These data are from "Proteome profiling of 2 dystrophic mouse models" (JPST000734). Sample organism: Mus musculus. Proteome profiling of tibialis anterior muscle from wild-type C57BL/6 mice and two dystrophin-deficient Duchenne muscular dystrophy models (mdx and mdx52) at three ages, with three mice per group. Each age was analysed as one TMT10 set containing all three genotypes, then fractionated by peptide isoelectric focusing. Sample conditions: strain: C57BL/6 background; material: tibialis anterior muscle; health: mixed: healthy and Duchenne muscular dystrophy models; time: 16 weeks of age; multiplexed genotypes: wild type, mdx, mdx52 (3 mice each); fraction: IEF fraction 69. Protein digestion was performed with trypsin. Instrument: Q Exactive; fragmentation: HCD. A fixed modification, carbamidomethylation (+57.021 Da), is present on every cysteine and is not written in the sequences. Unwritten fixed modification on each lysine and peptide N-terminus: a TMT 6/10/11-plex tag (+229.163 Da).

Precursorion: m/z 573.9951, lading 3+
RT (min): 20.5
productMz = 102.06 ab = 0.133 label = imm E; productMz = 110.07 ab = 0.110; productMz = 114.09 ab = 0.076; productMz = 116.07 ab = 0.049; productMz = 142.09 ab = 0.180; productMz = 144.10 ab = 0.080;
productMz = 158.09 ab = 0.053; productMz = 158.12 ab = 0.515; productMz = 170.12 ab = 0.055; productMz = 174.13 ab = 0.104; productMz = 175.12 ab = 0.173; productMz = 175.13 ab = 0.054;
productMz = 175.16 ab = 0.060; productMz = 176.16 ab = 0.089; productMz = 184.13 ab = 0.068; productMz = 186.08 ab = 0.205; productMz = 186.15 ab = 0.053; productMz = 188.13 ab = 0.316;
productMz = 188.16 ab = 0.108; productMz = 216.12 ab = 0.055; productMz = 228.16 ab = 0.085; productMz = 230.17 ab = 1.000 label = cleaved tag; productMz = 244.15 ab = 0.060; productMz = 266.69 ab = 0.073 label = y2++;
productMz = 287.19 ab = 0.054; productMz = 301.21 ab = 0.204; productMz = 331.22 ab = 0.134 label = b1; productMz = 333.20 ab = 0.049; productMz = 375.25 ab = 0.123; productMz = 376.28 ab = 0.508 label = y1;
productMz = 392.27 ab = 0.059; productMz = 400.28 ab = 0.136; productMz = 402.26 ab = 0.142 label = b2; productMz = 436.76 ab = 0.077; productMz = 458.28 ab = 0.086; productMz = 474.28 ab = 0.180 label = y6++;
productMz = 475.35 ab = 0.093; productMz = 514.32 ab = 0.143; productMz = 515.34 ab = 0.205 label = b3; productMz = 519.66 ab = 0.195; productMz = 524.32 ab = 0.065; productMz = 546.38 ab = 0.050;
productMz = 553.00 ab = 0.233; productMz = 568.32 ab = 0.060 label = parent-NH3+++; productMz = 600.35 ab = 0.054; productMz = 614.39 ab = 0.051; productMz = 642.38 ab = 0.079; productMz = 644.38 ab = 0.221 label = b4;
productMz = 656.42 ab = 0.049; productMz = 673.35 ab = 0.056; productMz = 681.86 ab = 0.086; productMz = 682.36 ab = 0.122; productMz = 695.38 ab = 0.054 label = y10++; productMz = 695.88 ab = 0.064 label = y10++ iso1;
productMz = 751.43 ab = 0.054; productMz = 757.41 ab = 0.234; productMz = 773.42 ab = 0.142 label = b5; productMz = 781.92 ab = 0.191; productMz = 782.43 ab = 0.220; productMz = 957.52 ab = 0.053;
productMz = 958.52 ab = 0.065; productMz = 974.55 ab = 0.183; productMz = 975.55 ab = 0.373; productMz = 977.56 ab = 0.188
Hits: {"TAIEESQAERK": "99%"}
Formula: C67[13C]8H128N18[15N]2O25 | Monoisotopic mass: 1718.9569 Da | Mass error: +3.8 ppm | Bonds covered: 7 of 10 | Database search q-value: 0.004 | Neutral mass: 1718.963 Da